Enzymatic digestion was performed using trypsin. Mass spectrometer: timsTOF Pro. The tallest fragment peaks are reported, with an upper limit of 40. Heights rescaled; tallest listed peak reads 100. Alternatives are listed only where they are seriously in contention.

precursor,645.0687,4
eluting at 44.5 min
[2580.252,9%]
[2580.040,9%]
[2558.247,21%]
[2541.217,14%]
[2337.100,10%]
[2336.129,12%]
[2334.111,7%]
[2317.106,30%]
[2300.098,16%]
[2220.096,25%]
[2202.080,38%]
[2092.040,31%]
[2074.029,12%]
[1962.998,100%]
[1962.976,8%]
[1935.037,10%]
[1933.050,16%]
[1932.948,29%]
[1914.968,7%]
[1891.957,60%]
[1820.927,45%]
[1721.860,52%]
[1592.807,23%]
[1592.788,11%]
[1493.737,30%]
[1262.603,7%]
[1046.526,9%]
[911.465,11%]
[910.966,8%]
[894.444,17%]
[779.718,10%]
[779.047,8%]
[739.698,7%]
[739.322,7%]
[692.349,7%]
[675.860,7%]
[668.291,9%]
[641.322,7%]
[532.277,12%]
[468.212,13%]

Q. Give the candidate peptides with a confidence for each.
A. EIDQEAAVEVSQLRDPQHDLER, secure, 99%

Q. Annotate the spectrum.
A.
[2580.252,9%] ?
[2580.040,9%] ?
[2558.247,21%] ?
[2541.217,14%] ?
[2337.100,10%] ?
[2336.129,12%] ?
[2334.111,7%] ?
[2317.106,30%] y20-H2O
[2300.098,16%] ?
[2220.096,25%] y19
[2202.080,38%] y19-H2O
[2092.040,31%] y18
[2074.029,12%] y18-H2O
[1962.998,100%] y17
[1962.976,8%] ?
[1935.037,10%] ?
[1933.050,16%] ?
[1932.948,29%] ?
[1914.968,7%] ?
[1891.957,60%] y16
[1820.927,45%] y15
[1721.860,52%] y14
[1592.807,23%] y13
[1592.788,11%] ?
[1493.737,30%] y12
[1262.603,7%] ?
[1046.526,9%] y18++
[911.465,11%] y15++ iso1
[910.966,8%] y15++
[894.444,17%] y7
[779.718,10%] ?
[779.047,8%] y20+++
[739.698,7%] ?
[739.322,7%] b7-H2O
[692.349,7%] ?
[675.860,7%] ?
[668.291,9%] b6-H2O
[641.322,7%] ?
[532.277,12%] y4
[468.212,13%] b4-H2O

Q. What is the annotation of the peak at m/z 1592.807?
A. m/z 1592.807, ion y13, the last 13 residues (VSQLRDPQHDLER), charge 1+.